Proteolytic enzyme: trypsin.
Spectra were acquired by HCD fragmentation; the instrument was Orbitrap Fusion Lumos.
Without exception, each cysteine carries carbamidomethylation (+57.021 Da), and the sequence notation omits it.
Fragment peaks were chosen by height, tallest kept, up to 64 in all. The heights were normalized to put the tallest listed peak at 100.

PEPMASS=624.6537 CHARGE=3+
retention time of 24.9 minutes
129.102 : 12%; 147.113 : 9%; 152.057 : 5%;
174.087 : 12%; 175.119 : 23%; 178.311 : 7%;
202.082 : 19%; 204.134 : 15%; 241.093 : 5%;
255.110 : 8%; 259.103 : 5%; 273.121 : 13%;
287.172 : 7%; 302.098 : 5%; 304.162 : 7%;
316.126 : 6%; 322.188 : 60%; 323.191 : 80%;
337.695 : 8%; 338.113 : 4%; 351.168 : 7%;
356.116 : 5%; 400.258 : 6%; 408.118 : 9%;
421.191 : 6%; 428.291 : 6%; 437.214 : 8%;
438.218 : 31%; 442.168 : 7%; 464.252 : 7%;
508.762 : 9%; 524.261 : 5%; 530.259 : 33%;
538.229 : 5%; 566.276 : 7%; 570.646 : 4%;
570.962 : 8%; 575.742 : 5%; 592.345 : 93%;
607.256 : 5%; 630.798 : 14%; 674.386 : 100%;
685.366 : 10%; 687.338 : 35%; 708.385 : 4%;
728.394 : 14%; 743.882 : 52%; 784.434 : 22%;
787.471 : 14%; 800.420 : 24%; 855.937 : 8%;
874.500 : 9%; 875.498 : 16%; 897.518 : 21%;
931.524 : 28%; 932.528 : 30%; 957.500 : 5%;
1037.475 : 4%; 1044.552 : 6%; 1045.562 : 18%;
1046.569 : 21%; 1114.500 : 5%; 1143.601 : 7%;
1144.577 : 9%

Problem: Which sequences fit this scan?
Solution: GSQLLLEDSKRDPEER
Assignment confidence: 0.99
Other possibilities: -

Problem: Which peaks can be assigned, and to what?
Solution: 175.119: y(1), 304.162: y(2), 530.259: y(4), 508.762: y(8)^2+, 566.276: y(9)^2+, 630.798: y(10)^2+, 687.338: y(11)^2+, 743.882: y(12)^2+, 800.420: y(13)^2+, 273.121: b(3), 855.937: y(14)-NH3^2+, 255.110: b(3)-H2O
Looks chimeric with: NSNGSLPTSTIR/2 at m/z 623.82, with 202.082: b(2), 316.126: b(3), 674.386: y(6), 787.471: y(7), 874.500: y(8), 931.524: y(9), 1045.562: y(10)